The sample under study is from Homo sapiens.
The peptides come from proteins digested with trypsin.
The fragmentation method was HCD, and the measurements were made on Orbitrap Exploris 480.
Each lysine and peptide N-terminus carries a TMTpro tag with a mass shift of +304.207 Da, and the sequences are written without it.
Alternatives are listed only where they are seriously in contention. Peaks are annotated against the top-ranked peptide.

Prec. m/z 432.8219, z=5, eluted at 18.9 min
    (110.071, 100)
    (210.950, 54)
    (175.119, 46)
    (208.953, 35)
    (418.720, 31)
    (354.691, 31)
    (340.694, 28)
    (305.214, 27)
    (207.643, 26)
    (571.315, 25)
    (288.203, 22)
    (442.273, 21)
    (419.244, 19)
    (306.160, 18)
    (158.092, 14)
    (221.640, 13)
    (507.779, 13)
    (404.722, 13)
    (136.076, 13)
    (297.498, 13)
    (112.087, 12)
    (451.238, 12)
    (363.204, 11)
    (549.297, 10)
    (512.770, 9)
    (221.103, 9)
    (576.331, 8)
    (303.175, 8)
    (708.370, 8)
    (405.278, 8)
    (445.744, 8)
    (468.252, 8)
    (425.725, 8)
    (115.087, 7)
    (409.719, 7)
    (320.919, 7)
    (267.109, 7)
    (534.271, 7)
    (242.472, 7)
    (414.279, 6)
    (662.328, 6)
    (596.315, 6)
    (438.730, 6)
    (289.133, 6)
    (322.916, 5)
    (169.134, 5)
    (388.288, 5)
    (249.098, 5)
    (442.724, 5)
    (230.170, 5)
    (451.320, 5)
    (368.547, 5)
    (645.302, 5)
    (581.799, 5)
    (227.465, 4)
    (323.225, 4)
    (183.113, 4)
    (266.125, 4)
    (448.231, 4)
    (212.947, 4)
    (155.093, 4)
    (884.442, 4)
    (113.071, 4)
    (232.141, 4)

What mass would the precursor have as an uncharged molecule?
2159.073 Da; that is (m/z − 1.00728) times 5.

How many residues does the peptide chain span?
Residue count: 14.

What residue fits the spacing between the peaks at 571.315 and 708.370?
The gap is 137.055, which matches histidine (H), residue mass 137.059.

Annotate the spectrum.
ion	m/z
y1 +R	175.12
y2 +M	306.16
y3 +L	419.24
y4 +D	534.27
y5 +Q	662.33
y6++ +R	409.72
b1 +H	442.27
b1++	221.64
b2 +E	571.32
b3 +H	708.37
b3++	354.69
b4++ +Q	418.72
b5++ +V	468.25
y1-NH3	158.09
y2-NH3	289.13
y5-NH3	645.30
a1	414.28
internal EH-H2O	249.10
internal HQ	266.13
internal EH	267.11
imm(H)	110.07
imm(R-NH3)	112.09
tag ion	305.21

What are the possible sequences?
HEHQVM[Oxidation]LM[Oxidation]RQDLMR
Certainty: 0.99

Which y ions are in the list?
y1, y2, y3, y4, y5 and y6.

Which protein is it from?
Non-POU domain-containing octamer-binding protein (NONO, Q15233), residues 305 to 318.

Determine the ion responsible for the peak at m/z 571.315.
Peak m/z 571.315 -> b2: the first 2 residues (HE), charge 1+.